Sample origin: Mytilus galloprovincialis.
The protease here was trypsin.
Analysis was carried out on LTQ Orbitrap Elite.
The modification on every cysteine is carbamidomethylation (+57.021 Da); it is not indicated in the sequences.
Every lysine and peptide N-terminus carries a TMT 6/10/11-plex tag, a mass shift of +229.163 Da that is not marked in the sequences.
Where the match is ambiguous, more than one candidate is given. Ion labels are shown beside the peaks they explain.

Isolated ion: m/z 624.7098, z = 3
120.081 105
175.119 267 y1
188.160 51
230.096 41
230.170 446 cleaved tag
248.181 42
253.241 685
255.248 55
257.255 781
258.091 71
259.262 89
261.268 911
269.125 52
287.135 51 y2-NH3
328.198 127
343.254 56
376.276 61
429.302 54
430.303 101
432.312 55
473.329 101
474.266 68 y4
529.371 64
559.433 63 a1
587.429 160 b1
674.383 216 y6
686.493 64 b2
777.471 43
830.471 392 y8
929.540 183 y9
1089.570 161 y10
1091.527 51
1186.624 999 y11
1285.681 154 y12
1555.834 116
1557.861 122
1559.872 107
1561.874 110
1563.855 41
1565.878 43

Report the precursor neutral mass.
The calculation (m/z − 1.00728) × 3 returns 1871.108 Da.

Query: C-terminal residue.
Arginine, i.e. R.

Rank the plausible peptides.
KVPCVGVSIGIER, probability 99%

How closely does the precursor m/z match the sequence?
Compared with the calculated m/z (624.7096), the error amounts to +0.4 ppm.

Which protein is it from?
histidine--tRNA ligase (MGAL_10B004419, A0A8B6BNN2), residues 128 to 140.

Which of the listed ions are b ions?
b1 and b2.

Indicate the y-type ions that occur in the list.
y1, y4, y6, y8, y9, y10, y11 and y12.